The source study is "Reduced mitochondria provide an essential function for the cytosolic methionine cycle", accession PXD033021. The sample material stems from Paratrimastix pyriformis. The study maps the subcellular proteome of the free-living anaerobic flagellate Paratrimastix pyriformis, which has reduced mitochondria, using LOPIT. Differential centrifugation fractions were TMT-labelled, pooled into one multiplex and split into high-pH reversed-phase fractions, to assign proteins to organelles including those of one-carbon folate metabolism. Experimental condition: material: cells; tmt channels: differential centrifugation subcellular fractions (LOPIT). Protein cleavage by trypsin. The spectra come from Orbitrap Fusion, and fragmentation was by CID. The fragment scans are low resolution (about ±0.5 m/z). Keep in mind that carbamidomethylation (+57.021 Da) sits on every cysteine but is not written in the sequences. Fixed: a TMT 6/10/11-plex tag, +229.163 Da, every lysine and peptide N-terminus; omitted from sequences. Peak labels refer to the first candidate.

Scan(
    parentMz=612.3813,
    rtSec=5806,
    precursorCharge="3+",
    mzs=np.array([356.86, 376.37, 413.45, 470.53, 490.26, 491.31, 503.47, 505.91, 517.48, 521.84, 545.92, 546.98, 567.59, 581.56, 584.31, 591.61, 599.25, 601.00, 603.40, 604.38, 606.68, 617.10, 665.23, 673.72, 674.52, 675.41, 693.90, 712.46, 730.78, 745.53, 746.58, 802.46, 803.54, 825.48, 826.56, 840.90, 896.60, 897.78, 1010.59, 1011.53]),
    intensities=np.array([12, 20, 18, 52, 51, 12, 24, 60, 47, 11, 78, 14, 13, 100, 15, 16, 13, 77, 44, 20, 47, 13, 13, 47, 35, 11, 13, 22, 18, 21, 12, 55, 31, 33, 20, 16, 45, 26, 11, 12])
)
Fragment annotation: 376.37 = y1, 490.26 = y2, 603.40 = y3, 745.53 = y5, 802.46 = y6, 470.53 = y7(2+), 1010.59 = y8, 505.91 = y8(2+), 599.25 = b4, 712.46 = b5, 356.86 = b5(2+), 825.48 = b6, 896.60 = b7, 517.48 = b8(2+), 545.92 = b9(2+), 581.56 = b10(2+), 617.10 = b11(2+), 673.72 = b12(2+), 730.78 = b13(2+), 606.68 = precursor-18(3+), 491.31 = y2 iso1, 604.38 = y3 iso1, 746.58 = y5 iso1, 803.54 = y6 iso1, 826.56 = b6 iso1, 897.78 = b7 iso1
Possible identities: {"AVQALLAHGAALNK": "99%"}
Calculated monoisotopic mass: 1834.1194 Da; Precursor mass error: +1.4 ppm; Share of listed intensity explained: 76%; Bonds covered: 10 of 13; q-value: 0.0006; Protein match: Ankyrin repeat protein (PAPYR_10338, A0ABQ8U654); Protein's organism: Paratrimastix pyriformis; Observed mass: 1834.122 Da; Cleavage: one end was not made by the enzyme; Order not fixed by the main ion series: A1-A4